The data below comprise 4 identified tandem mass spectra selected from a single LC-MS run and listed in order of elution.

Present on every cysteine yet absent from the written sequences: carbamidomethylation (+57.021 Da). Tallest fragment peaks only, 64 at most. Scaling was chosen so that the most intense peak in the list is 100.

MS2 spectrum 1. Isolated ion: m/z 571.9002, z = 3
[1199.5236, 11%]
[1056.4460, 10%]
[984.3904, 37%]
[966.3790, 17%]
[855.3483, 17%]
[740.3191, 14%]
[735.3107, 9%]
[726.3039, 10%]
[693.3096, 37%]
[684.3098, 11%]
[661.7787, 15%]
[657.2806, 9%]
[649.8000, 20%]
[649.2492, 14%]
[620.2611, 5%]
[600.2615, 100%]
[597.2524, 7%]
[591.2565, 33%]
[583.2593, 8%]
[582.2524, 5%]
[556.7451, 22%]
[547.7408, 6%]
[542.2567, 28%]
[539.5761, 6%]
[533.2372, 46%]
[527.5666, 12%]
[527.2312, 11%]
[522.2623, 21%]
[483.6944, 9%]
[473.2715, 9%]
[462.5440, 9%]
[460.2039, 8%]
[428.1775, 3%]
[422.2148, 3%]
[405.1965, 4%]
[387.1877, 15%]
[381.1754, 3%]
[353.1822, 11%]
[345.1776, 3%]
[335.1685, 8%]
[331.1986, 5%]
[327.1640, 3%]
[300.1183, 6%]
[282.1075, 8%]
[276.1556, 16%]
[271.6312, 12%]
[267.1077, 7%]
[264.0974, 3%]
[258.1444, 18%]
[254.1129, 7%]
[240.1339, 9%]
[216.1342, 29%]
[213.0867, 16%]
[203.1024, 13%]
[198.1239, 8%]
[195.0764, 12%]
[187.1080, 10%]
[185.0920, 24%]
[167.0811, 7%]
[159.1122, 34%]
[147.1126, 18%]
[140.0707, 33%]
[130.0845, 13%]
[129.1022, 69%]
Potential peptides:
1. ETSVSKEDT(ph)DHEEK [99%]
Interpreted peaks:
[1199.5236, 11%] = y10-H3PO4+
[1056.4460, 10%] = unassigned
[984.3904, 37%] = y8-H3PO4+
[966.3790, 17%] = unassigned
[855.3483, 17%] = y7-H3PO4+
[740.3191, 14%] = y6-H3PO4+
[735.3107, 9%] = b13-H3PO4++
[726.3039, 10%] = unassigned
[693.3096, 37%] = y12-H3PO4++
[684.3098, 11%] = unassigned
[661.7787, 15%] = unassigned
[657.2806, 9%] = y5+
[649.8000, 20%] = y11-H3PO4++
[649.2492, 14%] = y10++
[620.2611, 5%] = unassigned
[600.2615, 100%] = y10-H3PO4++
[597.2524, 7%] = unassigned
[591.2565, 33%] = unassigned
[583.2593, 8%] = unassigned
[582.2524, 5%] = unassigned
[556.7451, 22%] = y9-H3PO4++
[547.7408, 6%] = unassigned
[542.2567, 28%] = y4+
[539.5761, 6%] = unassigned
[533.2372, 46%] = unassigned
[527.5666, 12%] = unassigned
[527.2312, 11%] = unassigned
[522.2623, 21%] = unassigned
[483.6944, 9%] = unassigned
[473.2715, 9%] = unassigned
[462.5440, 9%] = unassigned
[460.2039, 8%] = int(SKED)
[428.1775, 3%] = y7-H3PO4++
[422.2148, 3%] = unassigned
[405.1965, 4%] = y3+
[387.1877, 15%] = y3-H2O+
[381.1754, 3%] = unassigned
[353.1822, 11%] = unassigned
[345.1776, 3%] = int(SKE)
[335.1685, 8%] = unassigned
[331.1986, 5%] = unassigned
[327.1640, 3%] = int(SKE-H2O)
[300.1183, 6%] = b3-H2O+
[282.1075, 8%] = unassigned
[276.1556, 16%] = y2+
[271.6312, 12%] = y4++
[267.1077, 7%] = int(HE)
[264.0974, 3%] = unassigned
[258.1444, 18%] = y2-H2O+
[254.1129, 7%] = unassigned
[240.1339, 9%] = unassigned
[216.1342, 29%] = int(SK)
[213.0867, 16%] = b2-H2O+
[203.1024, 13%] = y3++
[198.1239, 8%] = int(SK-H2O)
[195.0764, 12%] = unassigned
[187.1080, 10%] = int(SV)
[185.0920, 24%] = unassigned
[167.0811, 7%] = unassigned
[159.1122, 34%] = int(SV-CO)
[147.1126, 18%] = y1+
[140.0707, 33%] = unassigned
[130.0845, 13%] = y1-NH3+
[129.1022, 69%] = y1-H2O+

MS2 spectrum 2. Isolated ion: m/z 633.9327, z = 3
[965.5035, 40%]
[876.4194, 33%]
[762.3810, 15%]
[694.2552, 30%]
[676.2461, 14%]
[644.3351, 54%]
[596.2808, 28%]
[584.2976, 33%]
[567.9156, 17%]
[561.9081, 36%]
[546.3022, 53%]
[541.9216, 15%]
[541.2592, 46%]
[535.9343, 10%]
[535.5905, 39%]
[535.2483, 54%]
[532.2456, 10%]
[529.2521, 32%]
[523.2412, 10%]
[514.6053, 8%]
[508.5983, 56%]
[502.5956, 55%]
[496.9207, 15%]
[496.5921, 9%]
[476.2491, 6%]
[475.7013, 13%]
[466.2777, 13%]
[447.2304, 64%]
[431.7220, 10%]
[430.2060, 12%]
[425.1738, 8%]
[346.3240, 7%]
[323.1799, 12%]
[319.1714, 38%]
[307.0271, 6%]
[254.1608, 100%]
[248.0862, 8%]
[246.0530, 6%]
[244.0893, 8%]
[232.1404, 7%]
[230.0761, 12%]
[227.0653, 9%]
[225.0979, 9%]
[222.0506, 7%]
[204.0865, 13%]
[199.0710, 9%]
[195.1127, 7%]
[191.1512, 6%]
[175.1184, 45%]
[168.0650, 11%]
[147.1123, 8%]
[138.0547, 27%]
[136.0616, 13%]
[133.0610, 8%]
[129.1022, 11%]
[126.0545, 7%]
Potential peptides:
1. RPS(ph)GSEQSDNESVQSGR [85%]
2. RPSGS(ph)EQSDNESVQSGR [15%]
The fragments leave the site open.
Interpreted peaks for the leading candidate:
[965.5035, 40%] = unassigned
[876.4194, 33%] = y8+
[762.3810, 15%] = y7+
[694.2552, 30%] = b6+
[676.2461, 14%] = b6-H2O+
[644.3351, 54%] = unassigned
[596.2808, 28%] = b6-H3PO4+
[584.2976, 33%] = unassigned
[567.9156, 17%] = unassigned
[561.9081, 36%] = unassigned
[546.3022, 53%] = y5+
[541.9216, 15%] = unassigned
[541.2592, 46%] = unassigned
[535.9343, 10%] = unassigned
[535.5905, 39%] = unassigned
[535.2483, 54%] = unassigned
[532.2456, 10%] = unassigned
[529.2521, 32%] = unassigned
[523.2412, 10%] = unassigned
[514.6053, 8%] = unassigned
[508.5983, 56%] = unassigned
[502.5956, 55%] = unassigned
[496.9207, 15%] = unassigned
[496.5921, 9%] = unassigned
[476.2491, 6%] = unassigned
[475.7013, 13%] = unassigned
[466.2777, 13%] = unassigned
[447.2304, 64%] = y4+
[431.7220, 10%] = unassigned
[430.2060, 12%] = y4-NH3+
[425.1738, 8%] = unassigned
[346.3240, 7%] = unassigned
[323.1799, 12%] = b3-H3PO4+
[319.1714, 38%] = y3+
[307.0271, 6%] = unassigned
[254.1608, 100%] = b2+
[248.0862, 8%] = unassigned
[246.0530, 6%] = unassigned
[244.0893, 8%] = unassigned
[232.1404, 7%] = y2+
[230.0761, 12%] = unassigned
[227.0653, 9%] = unassigned
[225.0979, 9%] = unassigned
[222.0506, 7%] = unassigned
[204.0865, 13%] = unassigned
[199.0710, 9%] = unassigned
[195.1127, 7%] = unassigned
[191.1512, 6%] = unassigned
[175.1184, 45%] = y1+
[168.0650, 11%] = unassigned
[147.1123, 8%] = unassigned
[138.0547, 27%] = unassigned
[136.0616, 13%] = unassigned
[133.0610, 8%] = unassigned
[129.1022, 11%] = unassigned
[126.0545, 7%] = unassigned

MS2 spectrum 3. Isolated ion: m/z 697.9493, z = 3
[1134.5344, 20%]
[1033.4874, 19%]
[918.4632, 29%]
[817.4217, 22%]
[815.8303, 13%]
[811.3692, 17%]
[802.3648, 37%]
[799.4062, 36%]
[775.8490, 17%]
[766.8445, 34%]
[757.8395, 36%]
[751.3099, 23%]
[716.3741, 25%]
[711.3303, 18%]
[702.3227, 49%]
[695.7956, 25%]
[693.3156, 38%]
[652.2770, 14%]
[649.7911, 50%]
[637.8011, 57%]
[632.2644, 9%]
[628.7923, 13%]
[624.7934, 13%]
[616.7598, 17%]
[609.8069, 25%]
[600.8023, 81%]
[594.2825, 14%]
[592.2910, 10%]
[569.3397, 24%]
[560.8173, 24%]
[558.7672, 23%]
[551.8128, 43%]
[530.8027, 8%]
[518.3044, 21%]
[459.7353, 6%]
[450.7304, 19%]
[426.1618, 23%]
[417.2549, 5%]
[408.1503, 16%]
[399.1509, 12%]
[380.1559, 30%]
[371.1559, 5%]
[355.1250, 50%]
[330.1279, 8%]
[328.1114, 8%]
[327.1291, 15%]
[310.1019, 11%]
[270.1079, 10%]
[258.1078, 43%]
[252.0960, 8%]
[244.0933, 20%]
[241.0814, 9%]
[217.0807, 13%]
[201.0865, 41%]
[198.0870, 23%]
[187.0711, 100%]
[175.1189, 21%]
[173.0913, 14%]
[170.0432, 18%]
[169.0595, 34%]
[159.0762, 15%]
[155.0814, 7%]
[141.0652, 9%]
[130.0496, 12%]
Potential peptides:
1. EGGEAEESATDTTS(ph)ETNKR [85%]
2. EGGEAEESATDTT(ph)SETNKR [10%]
The fragments leave the site open.
Interpreted peaks for the leading candidate:
[1134.5344, 20%] = y10-H3PO4+
[1033.4874, 19%] = y9-H3PO4+
[918.4632, 29%] = y8-H3PO4+
[817.4217, 22%] = y7-H3PO4+
[815.8303, 13%] = y14-H2O++
[811.3692, 17%] = y15-H3PO4++
[802.3648, 37%] = unassigned
[799.4062, 36%] = unassigned
[775.8490, 17%] = y14-H3PO4++
[766.8445, 34%] = unassigned
[757.8395, 36%] = unassigned
[751.3099, 23%] = y13-H2O++
[716.3741, 25%] = y6-H3PO4+
[711.3303, 18%] = y13-H3PO4++
[702.3227, 49%] = unassigned
[695.7956, 25%] = y12++
[693.3156, 38%] = unassigned
[652.2770, 14%] = y11++
[649.7911, 50%] = unassigned
[637.8011, 57%] = unassigned
[632.2644, 9%] = unassigned
[628.7923, 13%] = unassigned
[624.7934, 13%] = unassigned
[616.7598, 17%] = y10++
[609.8069, 25%] = unassigned
[600.8023, 81%] = unassigned
[594.2825, 14%] = unassigned
[592.2910, 10%] = unassigned
[569.3397, 24%] = unassigned
[560.8173, 24%] = unassigned
[558.7672, 23%] = unassigned
[551.8128, 43%] = unassigned
[530.8027, 8%] = unassigned
[518.3044, 21%] = y4+
[459.7353, 6%] = y8-H3PO4++
[450.7304, 19%] = unassigned
[426.1618, 23%] = b5-H2O+
[417.2549, 5%] = y3+
[408.1503, 16%] = unassigned
[399.1509, 12%] = unassigned
[380.1559, 30%] = unassigned
[371.1559, 5%] = unassigned
[355.1250, 50%] = b4-H2O+
[330.1279, 8%] = int(EAE)
[328.1114, 8%] = unassigned
[327.1291, 15%] = unassigned
[310.1019, 11%] = unassigned
[270.1079, 10%] = unassigned
[258.1078, 43%] = int(GEA)
[252.0960, 8%] = unassigned
[244.0933, 20%] = b3+
[241.0814, 9%] = unassigned
[217.0807, 13%] = unassigned
[201.0865, 41%] = unassigned
[198.0870, 23%] = unassigned
[187.0711, 100%] = b2+
[175.1189, 21%] = y1+
[173.0913, 14%] = unassigned
[170.0432, 18%] = unassigned
[169.0595, 34%] = b2-H2O+
[159.0762, 15%] = a2+
[155.0814, 7%] = unassigned
[141.0652, 9%] = unassigned
[130.0496, 12%] = unassigned

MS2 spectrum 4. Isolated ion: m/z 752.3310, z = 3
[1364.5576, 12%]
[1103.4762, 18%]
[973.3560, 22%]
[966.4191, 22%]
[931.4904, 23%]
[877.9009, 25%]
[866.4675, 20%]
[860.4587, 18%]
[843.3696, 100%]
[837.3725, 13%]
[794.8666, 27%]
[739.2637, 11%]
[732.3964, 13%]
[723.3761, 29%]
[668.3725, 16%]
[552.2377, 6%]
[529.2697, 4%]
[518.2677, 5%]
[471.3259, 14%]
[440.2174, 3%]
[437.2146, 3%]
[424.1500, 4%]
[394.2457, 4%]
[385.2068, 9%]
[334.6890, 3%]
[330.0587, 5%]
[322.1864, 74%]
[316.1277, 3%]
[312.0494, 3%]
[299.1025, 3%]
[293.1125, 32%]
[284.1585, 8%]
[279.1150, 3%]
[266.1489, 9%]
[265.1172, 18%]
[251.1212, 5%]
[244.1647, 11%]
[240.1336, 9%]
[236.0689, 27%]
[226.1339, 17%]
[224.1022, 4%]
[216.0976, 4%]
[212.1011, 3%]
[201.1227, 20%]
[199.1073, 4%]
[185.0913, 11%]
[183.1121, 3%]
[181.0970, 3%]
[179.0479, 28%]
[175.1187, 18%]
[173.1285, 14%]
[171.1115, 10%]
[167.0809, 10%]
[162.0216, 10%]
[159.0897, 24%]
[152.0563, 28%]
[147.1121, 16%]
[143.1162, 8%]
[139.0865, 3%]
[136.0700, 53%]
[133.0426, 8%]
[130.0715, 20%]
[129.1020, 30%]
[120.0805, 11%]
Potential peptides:
1. LSTTPS(ph)PTSSLHEDGVEDFR [85%]
2. other [15%]
Interpreted peaks:
[1364.5576, 12%] = unassigned
[1103.4762, 18%] = y9+
[973.3560, 22%] = unassigned
[966.4191, 22%] = y8+
[931.4904, 23%] = unassigned
[877.9009, 25%] = y16-H3PO4++
[866.4675, 20%] = unassigned
[860.4587, 18%] = unassigned
[843.3696, 100%] = unassigned
[837.3725, 13%] = y7+
[794.8666, 27%] = y14++
[739.2637, 11%] = unassigned
[732.3964, 13%] = unassigned
[723.3761, 29%] = unassigned
[668.3725, 16%] = unassigned
[552.2377, 6%] = y9++
[529.2697, 4%] = unassigned
[518.2677, 5%] = unassigned
[471.3259, 14%] = unassigned
[440.2174, 3%] = unassigned
[437.2146, 3%] = y3+
[424.1500, 4%] = unassigned
[394.2457, 4%] = unassigned
[385.2068, 9%] = b4-H2O+
[334.6890, 3%] = unassigned
[330.0587, 5%] = unassigned
[322.1864, 74%] = y2+
[316.1277, 3%] = unassigned
[312.0494, 3%] = unassigned
[299.1025, 3%] = unassigned
[293.1125, 32%] = unassigned
[284.1585, 8%] = b3-H2O+
[279.1150, 3%] = unassigned
[266.1489, 9%] = unassigned
[265.1172, 18%] = unassigned
[251.1212, 5%] = unassigned
[244.1647, 11%] = unassigned
[240.1336, 9%] = unassigned
[236.0689, 27%] = unassigned
[226.1339, 17%] = unassigned
[224.1022, 4%] = unassigned
[216.0976, 4%] = unassigned
[212.1011, 3%] = unassigned
[201.1227, 20%] = b2+
[199.1073, 4%] = unassigned
[185.0913, 11%] = unassigned
[183.1121, 3%] = b2-H2O+
[181.0970, 3%] = unassigned
[179.0479, 28%] = unassigned
[175.1187, 18%] = y1+
[173.1285, 14%] = a2+
[171.1115, 10%] = unassigned
[167.0809, 10%] = unassigned
[162.0216, 10%] = unassigned
[159.0897, 24%] = unassigned
[152.0563, 28%] = unassigned
[147.1121, 16%] = unassigned
[143.1162, 8%] = unassigned
[139.0865, 3%] = unassigned
[136.0700, 53%] = unassigned
[133.0426, 8%] = unassigned
[130.0715, 20%] = unassigned
[129.1020, 30%] = unassigned
[120.0805, 11%] = imm F

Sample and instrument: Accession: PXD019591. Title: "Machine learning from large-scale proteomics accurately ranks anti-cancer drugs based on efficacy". Sample source (organism): Homo sapiens. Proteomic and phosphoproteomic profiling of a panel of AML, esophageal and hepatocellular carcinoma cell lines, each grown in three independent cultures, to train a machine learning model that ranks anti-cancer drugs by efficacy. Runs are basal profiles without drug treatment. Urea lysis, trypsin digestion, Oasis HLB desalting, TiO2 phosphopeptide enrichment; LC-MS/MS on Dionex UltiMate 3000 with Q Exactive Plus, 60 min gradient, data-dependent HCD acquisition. The sample: material: cancer cell line. Proteins were subjected to digestion with trypsin. The peptides were measured on Q Exactive Plus.